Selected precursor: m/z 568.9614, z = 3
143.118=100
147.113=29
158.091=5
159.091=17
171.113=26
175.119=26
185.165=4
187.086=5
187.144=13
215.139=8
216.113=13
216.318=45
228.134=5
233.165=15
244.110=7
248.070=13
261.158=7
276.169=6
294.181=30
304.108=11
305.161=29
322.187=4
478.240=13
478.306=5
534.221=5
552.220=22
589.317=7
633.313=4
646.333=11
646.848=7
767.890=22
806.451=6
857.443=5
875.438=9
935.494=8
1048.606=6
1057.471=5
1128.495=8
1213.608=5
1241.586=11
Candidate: AVGWNELEGRDAIFK
Reliability: confident, 99%
Competing matches: none
Modifications: none
Formula: C77H117N21O23
Theoretical neutral mass: 1703.8631 Da
Mass error: -0.4 ppm
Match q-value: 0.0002
Measured neutral mass: 1703.862 Da
Order taken from the database: A1-V2, E6-L7, G9-D11, A12-I13
Fragment annotation: 143.12 -> a2; 147.11 -> y1; 159.09 -> immonium W; 171.11 -> b2; 216.11 -> internal GW-CO; 228.13 -> b3; 233.17 -> internal IF-CO; 244.11 -> internal GW; 261.16 -> internal IF; 276.17 -> y2-H2O; 294.18 -> y2; 478.31 -> y4; 589.32 -> y10++; 646.33 -> y11++; 767.89 -> y13++; 806.45 -> y7; 935.49 -> y8

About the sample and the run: The material is from Bos taurus. Conditions of this sample: material: anterior pituitary; time: 21 weeks of age. Digestion protease: trypsin. Precursors were fragmented using HCD; instrument: Q Exactive HF.